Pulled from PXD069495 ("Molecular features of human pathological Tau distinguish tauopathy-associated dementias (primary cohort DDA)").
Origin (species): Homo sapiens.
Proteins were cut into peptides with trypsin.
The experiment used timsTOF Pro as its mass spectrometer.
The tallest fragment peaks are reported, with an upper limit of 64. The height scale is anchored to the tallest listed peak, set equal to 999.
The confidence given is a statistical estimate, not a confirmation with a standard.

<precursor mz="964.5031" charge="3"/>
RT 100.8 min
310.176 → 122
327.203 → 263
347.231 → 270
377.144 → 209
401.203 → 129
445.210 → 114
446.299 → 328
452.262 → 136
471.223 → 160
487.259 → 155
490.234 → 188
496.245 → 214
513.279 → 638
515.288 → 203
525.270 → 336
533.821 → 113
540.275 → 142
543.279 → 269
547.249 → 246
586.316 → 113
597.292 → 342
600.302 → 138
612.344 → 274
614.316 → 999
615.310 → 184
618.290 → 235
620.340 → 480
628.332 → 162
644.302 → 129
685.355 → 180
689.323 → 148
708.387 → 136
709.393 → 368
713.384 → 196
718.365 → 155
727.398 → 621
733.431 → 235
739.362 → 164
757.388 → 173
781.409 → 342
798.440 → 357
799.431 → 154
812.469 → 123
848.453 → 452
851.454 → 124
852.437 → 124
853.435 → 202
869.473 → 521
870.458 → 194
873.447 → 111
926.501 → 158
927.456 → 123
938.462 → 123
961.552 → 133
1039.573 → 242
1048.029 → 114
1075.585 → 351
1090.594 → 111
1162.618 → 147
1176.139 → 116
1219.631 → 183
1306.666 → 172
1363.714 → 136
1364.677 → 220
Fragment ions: [(310.176, "b3-NH3"), (327.203, "b3"), (347.231, "y3"), (377.144, "int FND"), (401.203, "int SEAI"), (446.299, "y4"), (490.234, "int IFND"), (515.288, "a5"), (525.270, "b5-H2O"), (543.279, "b5"), (597.292, "b6-NH3"), (614.316, "b6"), (620.340, "y5"), (709.393, "b7-H2O"), (727.398, "b7"), (733.431, "y6"), (781.409, "b8-NH3"), (798.440, "b8"), (848.453, "y7"), (851.454, "b9-H2O"), (852.437, "b9-NH3"), (853.435, "y16++"), (869.473, "b9"), (926.501, "b10"), (961.552, "y8"), (1039.573, "b11"), (1075.585, "y9"), (1162.618, "y10"), (1219.631, "y11"), (1306.666, "y12"), (1363.714, "y13")]
Candidate sequences:
* NLVSEAIAAGIFNDLGSGSNIDLC[Propionamide]VISK - 0.99
Modifications: propionamide on C24 | Calculated mass: 2890.4746 Da | Mass error: +4.4 ppm | Intensity explained: 61% | Taxon: Homo sapiens | Order taken from the database: N1-V3, S4-E5, N13-L15, I26-K28